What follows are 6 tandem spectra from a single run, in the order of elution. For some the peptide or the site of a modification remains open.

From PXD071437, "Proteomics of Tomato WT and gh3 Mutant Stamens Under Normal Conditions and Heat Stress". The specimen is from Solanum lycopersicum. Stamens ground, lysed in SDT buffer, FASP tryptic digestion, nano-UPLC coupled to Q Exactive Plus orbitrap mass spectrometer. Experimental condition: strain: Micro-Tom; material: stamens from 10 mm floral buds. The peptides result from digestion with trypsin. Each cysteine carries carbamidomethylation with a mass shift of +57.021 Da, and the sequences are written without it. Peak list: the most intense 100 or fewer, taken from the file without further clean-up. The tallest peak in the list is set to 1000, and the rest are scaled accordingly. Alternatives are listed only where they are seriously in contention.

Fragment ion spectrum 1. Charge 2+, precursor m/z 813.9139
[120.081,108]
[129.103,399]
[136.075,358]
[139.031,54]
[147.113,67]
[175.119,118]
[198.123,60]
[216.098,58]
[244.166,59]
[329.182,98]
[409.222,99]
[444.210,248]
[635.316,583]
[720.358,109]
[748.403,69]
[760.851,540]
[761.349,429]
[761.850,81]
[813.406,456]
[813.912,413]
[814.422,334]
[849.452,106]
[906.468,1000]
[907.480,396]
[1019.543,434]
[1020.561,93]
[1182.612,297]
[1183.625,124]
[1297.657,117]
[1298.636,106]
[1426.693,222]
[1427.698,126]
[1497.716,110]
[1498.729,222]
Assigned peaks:
  120.081 imm. F
  136.075 imm. Y
  175.119 y1
  329.182 b3
  409.222 y3
  444.210 b4
  635.316 y5
  720.358 b6
  748.403 y6
  849.452 y7
  906.468 y8
  1019.543 y9
  1182.612 y10
  1183.625 y10 isotope
  1297.657 y11
  1426.693 y12
  1427.698 y12 isotope
  1497.716 y13
  1498.729 y13 isotope
Leading candidate: KAEDYIGTIPESFR as its M+1 isotope
Confidence: 99%
PTMs: none | Monoisotopic mass: 1624.8097 Da | Order taken from the database: P10-E11, S12-F13

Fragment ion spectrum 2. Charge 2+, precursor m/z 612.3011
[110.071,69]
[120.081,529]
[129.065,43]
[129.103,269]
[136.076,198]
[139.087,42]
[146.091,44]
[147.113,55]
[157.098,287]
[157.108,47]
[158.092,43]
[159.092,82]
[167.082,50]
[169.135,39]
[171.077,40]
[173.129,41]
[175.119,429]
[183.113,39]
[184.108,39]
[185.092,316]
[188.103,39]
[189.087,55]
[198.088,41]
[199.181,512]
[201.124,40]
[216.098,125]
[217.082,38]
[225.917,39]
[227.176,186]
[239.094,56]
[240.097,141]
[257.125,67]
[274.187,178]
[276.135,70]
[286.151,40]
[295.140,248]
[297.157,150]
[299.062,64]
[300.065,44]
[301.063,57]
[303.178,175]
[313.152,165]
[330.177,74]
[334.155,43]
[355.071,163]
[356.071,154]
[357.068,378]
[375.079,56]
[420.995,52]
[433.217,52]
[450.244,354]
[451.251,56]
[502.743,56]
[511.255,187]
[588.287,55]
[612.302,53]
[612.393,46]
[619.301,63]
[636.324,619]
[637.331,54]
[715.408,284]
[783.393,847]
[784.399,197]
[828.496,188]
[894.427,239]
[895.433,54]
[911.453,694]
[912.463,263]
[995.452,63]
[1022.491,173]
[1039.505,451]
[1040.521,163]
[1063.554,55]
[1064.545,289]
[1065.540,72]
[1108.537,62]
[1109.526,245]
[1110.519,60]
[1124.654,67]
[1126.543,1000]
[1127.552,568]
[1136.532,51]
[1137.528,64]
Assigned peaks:
  120.081 imm. F
  157.098 a2
  157.108 y1-H2O
  158.092 y1-NH3
  159.092 imm. W
  167.082 b2-H2O
  175.119 y1
  185.092 b2
  188.103 internal SQ-CO
  198.088 internal SQ-H2O
  216.098 internal SQ
  257.125 internal QQ
  276.135 internal QF
  286.151 y2-NH3
  295.140 b3-H2O
  303.178 y2
  313.152 b3
  334.155 internal FW
  433.217 y3-NH3
  450.244 y3
  451.251 y3 isotope
  612.302 p^2+
  619.301 y4-NH3
  636.324 y4
  637.331 y4 isotope
  783.393 y5
  784.399 y5 isotope
  894.427 y6-NH3
  895.433 y6-NH3 isotope
  911.453 y6
  912.463 y6 isotope
  1022.491 y7-NH3
  1039.505 y7
  1108.537 y8-H2O
  1109.526 y8-NH3
  1110.519 y8-NH3 isotope
  1126.543 y8
  1127.552 y8 isotope
Leading candidate: PSQQFWFQR
Confidence: 99%
PTMs: none | Monoisotopic mass: 1222.5883 Da | Order taken from the database: none

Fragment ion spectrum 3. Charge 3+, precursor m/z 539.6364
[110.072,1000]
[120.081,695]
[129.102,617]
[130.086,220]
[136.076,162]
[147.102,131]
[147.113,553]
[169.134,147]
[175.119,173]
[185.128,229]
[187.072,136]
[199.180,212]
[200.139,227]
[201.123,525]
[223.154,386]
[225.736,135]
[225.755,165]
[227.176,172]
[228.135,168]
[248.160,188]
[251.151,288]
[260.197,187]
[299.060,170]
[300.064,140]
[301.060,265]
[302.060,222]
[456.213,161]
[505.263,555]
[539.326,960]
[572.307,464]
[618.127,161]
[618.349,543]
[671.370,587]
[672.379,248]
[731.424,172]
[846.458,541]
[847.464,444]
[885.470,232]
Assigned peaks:
  129.102 y1-H2O
  130.086 y1-NH3
  147.113 y1
  248.160 y2
  505.263 y5
  572.307 b5
  618.349 y6
  671.370 b6
  672.379 b6 isotope
  731.424 y7
  846.458 y8
  847.464 y8 isotope
  885.470 b8
Leading candidate: KTDVQVVDLLDAATK as its M+1 isotope
Confidence: 99%
PTMs: none | Monoisotopic mass: 1614.8829 Da | Order taken from the database: K1-Q5, D11-A13

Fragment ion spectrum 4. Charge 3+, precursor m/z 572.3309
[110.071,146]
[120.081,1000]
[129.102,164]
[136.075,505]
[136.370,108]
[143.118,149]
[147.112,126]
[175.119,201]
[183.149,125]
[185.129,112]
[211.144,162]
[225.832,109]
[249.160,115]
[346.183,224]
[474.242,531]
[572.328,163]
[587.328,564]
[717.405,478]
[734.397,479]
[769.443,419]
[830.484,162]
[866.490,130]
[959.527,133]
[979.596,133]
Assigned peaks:
  120.081 imm. F
  175.119 y1
  211.144 b2-NH3
  346.183 y3
  474.242 y4
  587.328 y5
  734.397 y6
  769.443 b7
  866.490 b8
  979.596 b9
Leading candidate: KVEIELGPLFIQGNR as its M+2 isotope
Confidence: 99%
PTMs: none | Monoisotopic mass: 1711.9621 Da | Order taken from the database: K1-G7, G13-N14

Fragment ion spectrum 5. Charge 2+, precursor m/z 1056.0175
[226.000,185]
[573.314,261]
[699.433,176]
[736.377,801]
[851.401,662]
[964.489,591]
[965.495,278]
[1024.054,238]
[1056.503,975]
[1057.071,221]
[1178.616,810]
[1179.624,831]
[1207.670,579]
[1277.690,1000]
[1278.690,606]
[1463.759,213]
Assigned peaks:
  573.314 y6
  736.377 y7
  851.401 y8
  964.489 y9
  965.495 y9 isotope
  1178.616 y11
  1179.624 y11 isotope
  1277.690 y12
  1278.690 y12 isotope
Leading candidate: SATSADDSVVTLLDYGAGNVR
Confidence: 90%
PTMs: none | Monoisotopic mass: 2110.0178 Da | Peptide ends: one end was not made by the enzyme | Order taken from the database: S1-V9, T11-L12, G16-R21

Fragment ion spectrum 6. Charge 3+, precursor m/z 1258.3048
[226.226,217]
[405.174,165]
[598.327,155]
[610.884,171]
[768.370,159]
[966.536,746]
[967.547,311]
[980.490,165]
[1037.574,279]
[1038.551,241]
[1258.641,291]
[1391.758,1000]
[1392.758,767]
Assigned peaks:
  405.174 b4-H2O
  598.327 y6
  768.370 b14^2+
  966.536 y10
  967.547 y10 isotope
  1037.574 y11
  1391.758 y15
  1392.758 y15 isotope
Leading candidate: SSTFPQFKPSEIDAILNDFNEPGSLAPTGLHLGGSK as its M+1 isotope
Confidence: 55%